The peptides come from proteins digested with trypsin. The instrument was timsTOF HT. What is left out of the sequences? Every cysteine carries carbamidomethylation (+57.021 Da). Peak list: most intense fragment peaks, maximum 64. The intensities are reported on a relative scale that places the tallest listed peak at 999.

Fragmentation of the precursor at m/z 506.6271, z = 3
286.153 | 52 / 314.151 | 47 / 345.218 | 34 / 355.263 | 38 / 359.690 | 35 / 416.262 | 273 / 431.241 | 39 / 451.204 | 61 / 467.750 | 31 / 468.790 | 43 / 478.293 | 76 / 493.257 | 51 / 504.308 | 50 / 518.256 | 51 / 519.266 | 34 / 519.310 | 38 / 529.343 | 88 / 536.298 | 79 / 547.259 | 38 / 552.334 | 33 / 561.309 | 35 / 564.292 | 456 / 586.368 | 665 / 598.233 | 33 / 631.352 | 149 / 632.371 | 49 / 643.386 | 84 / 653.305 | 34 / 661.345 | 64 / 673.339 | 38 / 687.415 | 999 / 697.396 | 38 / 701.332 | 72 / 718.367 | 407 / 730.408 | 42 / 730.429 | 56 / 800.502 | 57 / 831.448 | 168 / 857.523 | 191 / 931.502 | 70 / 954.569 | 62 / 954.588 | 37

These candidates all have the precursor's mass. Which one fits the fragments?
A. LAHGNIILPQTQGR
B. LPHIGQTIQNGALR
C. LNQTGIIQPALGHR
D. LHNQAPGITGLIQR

(D)
Matched ions (b and y): 1 for A, 1 for B, 0 for C and 13 for D.

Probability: 99%
Explained peaks:
- 416.262: y3
- 529.343: y4
- 586.368: y5
- 687.415: y6
- 800.502: y7
- 857.523: y8
- 954.569: y9
- 493.257: b4
- 564.292: b5
- 661.345: b6
- 718.367: b7
- 359.690: b7^2
- 831.448: b8
- 286.153: y2-NH3
- 468.790: y9-H2O^2
- 504.308: y10-H2O^2
- 547.259: b5-NH3
- 701.332: b7-NH3
- 536.298: a5
- 451.204: HNQA internal